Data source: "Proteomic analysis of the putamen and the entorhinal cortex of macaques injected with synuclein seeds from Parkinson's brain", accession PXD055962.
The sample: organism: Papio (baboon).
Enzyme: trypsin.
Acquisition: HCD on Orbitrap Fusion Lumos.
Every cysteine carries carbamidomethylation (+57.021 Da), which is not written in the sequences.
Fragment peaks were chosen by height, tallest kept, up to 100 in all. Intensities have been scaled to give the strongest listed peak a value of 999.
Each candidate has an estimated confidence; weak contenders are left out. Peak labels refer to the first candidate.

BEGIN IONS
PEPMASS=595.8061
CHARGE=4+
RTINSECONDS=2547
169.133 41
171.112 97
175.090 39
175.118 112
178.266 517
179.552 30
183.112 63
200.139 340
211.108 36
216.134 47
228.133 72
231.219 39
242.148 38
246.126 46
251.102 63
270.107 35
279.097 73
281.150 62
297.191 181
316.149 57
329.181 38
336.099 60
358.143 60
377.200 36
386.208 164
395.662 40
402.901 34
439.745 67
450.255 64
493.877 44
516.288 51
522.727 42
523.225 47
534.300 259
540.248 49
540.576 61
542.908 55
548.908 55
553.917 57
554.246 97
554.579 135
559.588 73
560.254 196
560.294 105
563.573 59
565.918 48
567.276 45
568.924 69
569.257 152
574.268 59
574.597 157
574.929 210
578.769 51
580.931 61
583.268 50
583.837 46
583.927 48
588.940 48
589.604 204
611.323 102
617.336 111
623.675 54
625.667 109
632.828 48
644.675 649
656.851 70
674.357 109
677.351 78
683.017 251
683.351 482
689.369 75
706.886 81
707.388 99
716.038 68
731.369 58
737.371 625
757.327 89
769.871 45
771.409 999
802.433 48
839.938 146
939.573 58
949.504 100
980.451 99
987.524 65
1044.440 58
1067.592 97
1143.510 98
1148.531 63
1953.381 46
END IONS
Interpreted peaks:
m/z 175.118: y1
m/z 617.336: y6
m/z 674.357: y7
m/z 771.409: y8
m/z 386.208: y8 2+
m/z 450.255: y9 2+
m/z 1067.592: y11
m/z 534.300: y11 2+
m/z 583.837: y12 2+
m/z 706.886: y14 2+
m/z 839.938: y16 2+
m/z 560.294: y16 3+
m/z 625.667: y18 3+
m/z 644.675: y19 3+
m/z 683.017: y20 3+
m/z 737.371: y21 3+
m/z 171.112: b2
m/z 377.200: y8-H2O 2+
m/z 270.107: internal DGP
m/z 297.191: internal PAK
m/z 683.351: y20 3+ isotope
m/z 707.388: y14 2+ isotope
Peptide call: GLYDGPVHEVM(ox)VPAKPGSGVQAR
Confidence: secure
Lower-ranked matches: -
Mass error: -2.2 ppm | Matched intensity: 47% | Cleavages seen: 13 of 22 | Protein: Dihydropyrimidinase-related protein 4 (DPYSL4, A0A096NSV5) | Measured neutral mass: 2379.195 Da